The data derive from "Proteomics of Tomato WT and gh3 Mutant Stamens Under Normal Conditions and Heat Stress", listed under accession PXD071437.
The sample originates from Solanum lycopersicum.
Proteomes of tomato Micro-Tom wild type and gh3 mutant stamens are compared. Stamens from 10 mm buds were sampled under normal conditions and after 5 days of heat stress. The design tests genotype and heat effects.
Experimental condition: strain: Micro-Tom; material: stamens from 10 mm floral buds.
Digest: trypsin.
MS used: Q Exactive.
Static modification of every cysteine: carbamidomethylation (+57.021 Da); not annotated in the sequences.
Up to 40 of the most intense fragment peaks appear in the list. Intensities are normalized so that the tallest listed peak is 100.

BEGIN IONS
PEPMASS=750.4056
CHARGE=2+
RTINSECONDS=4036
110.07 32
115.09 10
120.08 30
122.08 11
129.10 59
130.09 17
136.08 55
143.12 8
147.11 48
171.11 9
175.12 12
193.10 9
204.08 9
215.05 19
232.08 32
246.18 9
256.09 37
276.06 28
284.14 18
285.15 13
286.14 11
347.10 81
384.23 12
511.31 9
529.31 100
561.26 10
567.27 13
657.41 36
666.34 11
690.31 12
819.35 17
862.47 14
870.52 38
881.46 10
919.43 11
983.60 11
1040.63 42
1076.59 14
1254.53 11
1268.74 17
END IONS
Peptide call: ACDLGLNVKPWVK (99%)
PTMs: only the fixed ones
Formula: C68H110N18O18S
Share of listed intensity explained: 64%
Cleavages seen: 9 of 12
Order taken from the database: A1-C2, N7-V8, P10-W11
Fragment ions:
y(1): 147.11
y(2): 246.18
y(4): 529.31
y(5): 657.41
y(7): 870.52
y(8): 983.60
y(9): 1040.63
y(11): 1268.74
b(2): 232.08
b(3): 347.10
y(1)-H2O: 129.10
y(1)-NH3: 130.09
y(4)-H2O: 511.31
a(2): 204.08
int LG-CO: 143.12
int LG: 171.11
int CD: 276.06
int PW: 284.14
int GLN: 285.15
int DLG: 286.14
int GLNV: 384.23